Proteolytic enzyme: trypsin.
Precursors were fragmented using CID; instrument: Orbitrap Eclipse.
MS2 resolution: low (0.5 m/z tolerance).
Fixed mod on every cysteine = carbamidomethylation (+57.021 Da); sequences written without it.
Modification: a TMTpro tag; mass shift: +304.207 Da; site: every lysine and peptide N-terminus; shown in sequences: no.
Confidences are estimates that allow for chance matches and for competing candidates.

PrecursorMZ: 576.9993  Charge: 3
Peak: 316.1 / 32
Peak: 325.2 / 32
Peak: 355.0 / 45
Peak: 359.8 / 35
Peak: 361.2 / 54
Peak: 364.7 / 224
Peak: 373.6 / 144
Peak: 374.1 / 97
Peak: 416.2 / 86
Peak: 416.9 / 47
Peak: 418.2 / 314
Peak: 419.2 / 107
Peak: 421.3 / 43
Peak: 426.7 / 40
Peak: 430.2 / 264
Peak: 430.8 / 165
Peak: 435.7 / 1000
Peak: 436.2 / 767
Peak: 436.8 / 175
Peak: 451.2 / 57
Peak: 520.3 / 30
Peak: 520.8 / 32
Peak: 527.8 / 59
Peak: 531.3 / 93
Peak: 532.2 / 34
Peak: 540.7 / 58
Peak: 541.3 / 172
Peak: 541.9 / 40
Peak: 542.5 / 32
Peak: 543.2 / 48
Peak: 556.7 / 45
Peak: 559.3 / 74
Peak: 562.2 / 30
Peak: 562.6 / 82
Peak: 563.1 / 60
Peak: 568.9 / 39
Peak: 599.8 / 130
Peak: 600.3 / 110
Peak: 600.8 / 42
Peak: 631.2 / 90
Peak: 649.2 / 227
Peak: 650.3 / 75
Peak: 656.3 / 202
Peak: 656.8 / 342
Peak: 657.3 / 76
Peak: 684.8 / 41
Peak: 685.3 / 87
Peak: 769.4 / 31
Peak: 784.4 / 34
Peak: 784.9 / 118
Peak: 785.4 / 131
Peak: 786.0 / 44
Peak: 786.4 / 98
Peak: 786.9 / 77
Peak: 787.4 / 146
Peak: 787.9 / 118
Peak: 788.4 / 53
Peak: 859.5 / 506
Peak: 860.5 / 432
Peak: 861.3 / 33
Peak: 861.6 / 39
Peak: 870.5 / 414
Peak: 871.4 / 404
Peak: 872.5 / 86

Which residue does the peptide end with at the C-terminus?
Arginine (R)

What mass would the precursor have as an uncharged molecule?
1727.976 Da, i.e. (m/z − 1.00728) × 3.

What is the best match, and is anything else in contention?
EQSPIPELLGSVR (firm)

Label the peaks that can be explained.
ion	m/z
y8++	435.7
b5	859.5
y8	870.5
b9++	656.8
y4	418.2
b3	649.2
y10++	541.3
b8++	599.8
y4 isotope	419.2
y5	531.3
b3-H2O	631.2
b10++	685.3
b3 isotope	650.3
y3	361.2
y5 isotope	532.2
b2	562.2

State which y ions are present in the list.
y3, y4, y5, y8 and y10.

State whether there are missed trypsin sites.
No, none.